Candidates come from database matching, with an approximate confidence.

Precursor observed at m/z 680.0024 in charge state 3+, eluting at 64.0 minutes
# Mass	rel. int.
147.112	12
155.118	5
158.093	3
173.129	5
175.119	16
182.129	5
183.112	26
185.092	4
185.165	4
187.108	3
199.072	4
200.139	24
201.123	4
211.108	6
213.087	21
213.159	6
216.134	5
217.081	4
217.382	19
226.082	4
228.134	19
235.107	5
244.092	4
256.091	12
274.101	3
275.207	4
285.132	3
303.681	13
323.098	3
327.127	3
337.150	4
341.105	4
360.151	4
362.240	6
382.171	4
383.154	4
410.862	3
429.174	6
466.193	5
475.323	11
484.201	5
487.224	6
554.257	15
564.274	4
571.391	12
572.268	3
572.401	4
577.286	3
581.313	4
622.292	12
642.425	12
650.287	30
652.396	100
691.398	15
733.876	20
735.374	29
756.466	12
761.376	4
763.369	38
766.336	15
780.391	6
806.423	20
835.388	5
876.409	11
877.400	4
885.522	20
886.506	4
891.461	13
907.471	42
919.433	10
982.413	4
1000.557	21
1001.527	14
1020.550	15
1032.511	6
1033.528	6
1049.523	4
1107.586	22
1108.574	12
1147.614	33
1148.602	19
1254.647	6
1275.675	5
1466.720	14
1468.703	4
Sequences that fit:
  QVGDTAPDFSLTDTDLSKK (prob. 99%)
Modified residues: none | Molecular formula: C87H140N22O34 | Calculated mass: 2036.9902 Da | Precursor mass error: -2.4 ppm | Explained intensity: 31% | Cleavages seen: 12 of 18 | Source protein: Thiol peroxidase (tpx, Q8DUK3) | Protein positions: 17-35 | Organism: Streptococcus mutans | Order not shown by the fragments: Q1-V2, G3-A6, P7-D8, T14-D15
Assigned peaks:
147.112,y1
275.207,y2
362.240,y3
475.323,y4
691.398,y6
806.423,y7
907.471,y8
1020.550,y9
1107.586,y10
1254.647,y11
1466.720,y13
733.876,y13 2+
228.134,b2
572.268,b6
211.108,b2-NH3
382.171,b4-H2O
383.154,b4-NH3
484.201,b5-NH3
554.257,b6-H2O
766.336,b8-H2O
200.139,a2
256.091,internal GDT-H2O
274.101,internal GDT

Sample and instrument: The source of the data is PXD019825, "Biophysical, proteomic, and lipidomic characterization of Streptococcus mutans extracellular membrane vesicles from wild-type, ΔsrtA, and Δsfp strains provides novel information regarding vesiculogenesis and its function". Species of origin: Streptococcus mutans serotype C. The sample: material: cytoplasmic membrane; medium: Terleckyj defined medium; genotype: wild type. Cleavage enzyme: trypsin. Acquired on Q Exactive HF.